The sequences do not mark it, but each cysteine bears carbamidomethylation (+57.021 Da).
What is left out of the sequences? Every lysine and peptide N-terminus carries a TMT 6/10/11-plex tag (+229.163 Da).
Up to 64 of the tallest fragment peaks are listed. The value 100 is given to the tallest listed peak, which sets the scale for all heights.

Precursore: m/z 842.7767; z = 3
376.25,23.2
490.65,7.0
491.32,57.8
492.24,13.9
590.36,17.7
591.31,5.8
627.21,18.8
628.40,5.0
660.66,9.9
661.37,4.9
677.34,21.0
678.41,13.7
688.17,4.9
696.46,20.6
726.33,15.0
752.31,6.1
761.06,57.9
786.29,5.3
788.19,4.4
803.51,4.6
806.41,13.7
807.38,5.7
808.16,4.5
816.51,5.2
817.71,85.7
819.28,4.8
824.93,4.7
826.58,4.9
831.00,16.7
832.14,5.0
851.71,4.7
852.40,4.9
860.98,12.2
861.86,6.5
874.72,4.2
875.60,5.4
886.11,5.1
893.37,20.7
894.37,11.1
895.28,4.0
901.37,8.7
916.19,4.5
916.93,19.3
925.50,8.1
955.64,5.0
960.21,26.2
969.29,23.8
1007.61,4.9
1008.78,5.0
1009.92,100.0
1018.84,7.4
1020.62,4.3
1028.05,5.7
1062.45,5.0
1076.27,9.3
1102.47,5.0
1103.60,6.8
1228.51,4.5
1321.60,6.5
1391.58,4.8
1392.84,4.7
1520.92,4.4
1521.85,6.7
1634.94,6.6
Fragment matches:
y1 +K: 376.25
y2 +D: 491.32
y3 +V: 590.36
y4 +S: 677.34
y5 +E: 806.41
y6 +S: 893.37
y11²⁺: 786.29
y13²⁺ +ND: 901.37
b5: 726.33
b7 +ND: 955.64
b8 +F: 1102.47
b9²⁺ +W[Dioxidation]: 660.66
b10 +A: 1391.58
b10²⁺: 696.46
b11²⁺ +E: 761.06
b12²⁺ +I: 817.71
b13²⁺ +S: 860.98
b14²⁺ +E: 925.50
b15²⁺ +S: 969.29
b17²⁺ +VD: 1076.27
b15-H2O²⁺: 960.21
b16-H2O²⁺: 1009.92
b14-H2O²⁺ or b14-NH3²⁺: 916.93
y2 M+1: 492.24
y3 M+1: 591.31
y5 M+1: 807.38
y6 M+1: 894.37
Proposed peptides:
#1 LNAVVNDFW[Dioxidation]AEISESVDK (90%)
Mods: dioxidation on W9
Elemental formula: C107[13C]8H178N24[15N]2O37
Monoisotopic mass: 2525.3055 Da
Share of listed intensity explained: 73%
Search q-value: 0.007
Protein: 26S proteasome non-ATPase regulatory subunit 1 (Psmd1, Q3TXS7)
Residues: 27-44
Organism: Mus musculus
Precursor neutral mass: 2525.308 Da
Order taken from the database: L1-V5, N6-D7

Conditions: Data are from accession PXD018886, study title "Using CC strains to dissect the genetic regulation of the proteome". Sample from Mus musculus. Liver proteomes from male and female mice of 58 Collaborative Cross inbred strains were profiled to study genetic and sex regulation of protein abundance and map protein QTLs. Samples were multiplexed in twelve TMT11plex sets with a pooled reference channel, each fractionated before LC-MS/MS. Sample conditions: material: liver; strain: Collaborative Cross inbred strains (mixed); mixed: 10 Collaborative Cross mice of both sexes plus pooled reference channel. The proteins were cleaved with trypsin. Fragment spectra were generated by CID and measured on Orbitrap Fusion Lumos. Fragment tolerance: 0.5 m/z.